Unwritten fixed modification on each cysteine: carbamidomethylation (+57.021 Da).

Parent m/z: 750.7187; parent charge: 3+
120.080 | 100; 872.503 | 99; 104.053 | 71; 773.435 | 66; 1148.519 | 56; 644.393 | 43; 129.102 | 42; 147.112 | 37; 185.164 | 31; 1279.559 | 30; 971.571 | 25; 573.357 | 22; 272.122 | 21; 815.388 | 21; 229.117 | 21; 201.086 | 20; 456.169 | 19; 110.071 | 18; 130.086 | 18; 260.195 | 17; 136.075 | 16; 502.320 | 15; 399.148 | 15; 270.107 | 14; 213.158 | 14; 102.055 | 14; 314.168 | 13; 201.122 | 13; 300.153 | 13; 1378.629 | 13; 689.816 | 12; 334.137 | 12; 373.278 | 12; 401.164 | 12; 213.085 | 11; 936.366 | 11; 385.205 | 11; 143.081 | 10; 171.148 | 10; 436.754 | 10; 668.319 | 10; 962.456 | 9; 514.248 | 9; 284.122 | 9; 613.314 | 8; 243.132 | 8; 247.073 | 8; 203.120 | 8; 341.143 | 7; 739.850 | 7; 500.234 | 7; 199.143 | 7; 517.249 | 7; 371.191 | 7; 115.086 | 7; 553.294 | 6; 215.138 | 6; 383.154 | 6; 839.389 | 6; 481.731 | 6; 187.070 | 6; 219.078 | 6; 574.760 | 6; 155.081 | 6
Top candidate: VIGPDADFFADMVVEAAELIK, probability 99%
Modified residues: none
Mass error: +2.4 ppm
Explained intensity: 88%
Bond coverage: 15 of 20
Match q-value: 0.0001
Protein: T-complex protein 1 subunit alpha (Bma-cct-1, A0A0K0JJG4)
Position in protein: 164-184
Protein's organism: Brugia malayi
Ion assignments: 120.080 imm F | 872.503 y8 | 104.053 imm M | 773.435 y7 | 1148.519 b11 | 644.393 y6 | 129.102 y1-H2O | 147.112 y1 | 185.164 a2 | 1279.559 b12 | 971.571 y9 | 573.357 y5 | 272.122 EAA internal | 815.388 b8 | 229.117 VE internal | 201.086 EA internal | 130.086 y1-NH3 | 260.195 y2 | 502.320 y4 | 399.148 PDAD internal | 270.107 GPD internal | 213.158 b2 | 102.055 imm E | 314.168 AEL internal | 201.122 VE-CO internal | 300.153 VEA internal | 1378.629 b13 | 334.137 ADF internal | 373.278 y3 | 401.164 EAAE internal | 213.085 PD internal | 385.205 AAEL internal | 143.081 AA internal | 171.148 VV-CO internal | 436.754 y8(2+) | 668.319 b7 | 962.456 b9 | 284.122 PDA internal | 243.132 EL internal | 247.073 DM internal | 341.143 GPDA internal | 199.143 VV internal | 371.191 VEAA internal | 115.086 AA-CO internal | 553.294 b6 | 215.138 EL-CO internal | 187.070 DA internal | 219.078 DM-CO internal | 155.081 GP internal

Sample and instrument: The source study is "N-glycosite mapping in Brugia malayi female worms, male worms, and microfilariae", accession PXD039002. The sample originates from Brugia malayi. Sample details: material: whole worms; time: adult male; treatment: PNGase F deglycosylation in 18O water; extract: total tryptic peptides (no enrichment). Digest: trypsin. MS/MS acquired on Q Exactive.